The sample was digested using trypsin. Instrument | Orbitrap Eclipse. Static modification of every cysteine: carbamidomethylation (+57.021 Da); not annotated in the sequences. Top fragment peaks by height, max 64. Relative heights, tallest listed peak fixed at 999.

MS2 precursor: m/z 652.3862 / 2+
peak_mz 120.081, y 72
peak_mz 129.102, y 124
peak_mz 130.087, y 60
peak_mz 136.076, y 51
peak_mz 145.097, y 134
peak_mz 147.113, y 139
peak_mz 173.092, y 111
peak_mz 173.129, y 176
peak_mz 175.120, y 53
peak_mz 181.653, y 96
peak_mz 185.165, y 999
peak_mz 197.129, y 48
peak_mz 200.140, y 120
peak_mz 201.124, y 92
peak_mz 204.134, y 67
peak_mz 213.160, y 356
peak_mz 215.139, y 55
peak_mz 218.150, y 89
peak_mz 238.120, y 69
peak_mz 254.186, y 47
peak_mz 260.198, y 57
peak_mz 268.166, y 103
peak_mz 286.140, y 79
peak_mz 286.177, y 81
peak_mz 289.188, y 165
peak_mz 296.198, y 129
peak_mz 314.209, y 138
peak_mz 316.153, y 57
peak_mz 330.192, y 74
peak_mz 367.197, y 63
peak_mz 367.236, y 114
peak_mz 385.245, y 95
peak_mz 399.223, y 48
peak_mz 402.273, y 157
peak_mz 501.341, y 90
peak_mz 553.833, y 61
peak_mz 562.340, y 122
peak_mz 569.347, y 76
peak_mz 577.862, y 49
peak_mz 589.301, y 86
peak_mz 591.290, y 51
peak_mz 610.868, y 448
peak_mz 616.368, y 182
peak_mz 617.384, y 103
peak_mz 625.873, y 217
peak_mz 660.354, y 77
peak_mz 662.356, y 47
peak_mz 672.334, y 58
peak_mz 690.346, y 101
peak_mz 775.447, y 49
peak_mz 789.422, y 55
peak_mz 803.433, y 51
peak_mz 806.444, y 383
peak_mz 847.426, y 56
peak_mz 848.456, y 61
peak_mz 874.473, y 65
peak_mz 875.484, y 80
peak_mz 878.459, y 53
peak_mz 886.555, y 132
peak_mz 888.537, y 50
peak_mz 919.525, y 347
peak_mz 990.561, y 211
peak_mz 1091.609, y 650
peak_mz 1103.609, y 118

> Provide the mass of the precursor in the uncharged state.
Subtract 1.00728 from the m/z and multiply the result by 2: 1302.758 Da.

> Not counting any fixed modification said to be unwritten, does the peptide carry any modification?
Yes. Present: oxidation to kynurenine on W6.

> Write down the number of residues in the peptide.
It has 12 residues.

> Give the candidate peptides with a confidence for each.
VITALW(kyn)DVIAAK
Assignment confidence: 90%

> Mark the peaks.
147.113 (y1) | 218.150 (y2) | 289.188 (y3) | 402.273 (y4) | 501.341 (y5) | 616.368 (y6) | 806.444 (y7) | 919.525 (y8) | 990.561 (y9) | 1091.609 (y10) | 213.160 (b2) | 314.209 (b3) | 385.245 (b4) | 803.433 (b7) | 129.102 (y1-H2O) | 130.087 (y1-NH3) | 200.140 (y2-H2O) | 201.124 (y2-NH3) | 789.422 (y7-NH3) | 296.198 (b3-H2O) | 367.236 (b4-H2O) | 185.165 (a2) | 145.097 (internal TA-CO) | 173.092 (internal TA) | 197.129 (internal IT-H2O) | 215.139 (internal IT) | 268.166 (internal ITA-H2O) | 286.177 (internal ITA) | 399.223 (internal DVIA)

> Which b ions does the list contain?
b2, b3, b4 and b7.

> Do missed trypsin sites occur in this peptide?
No, none.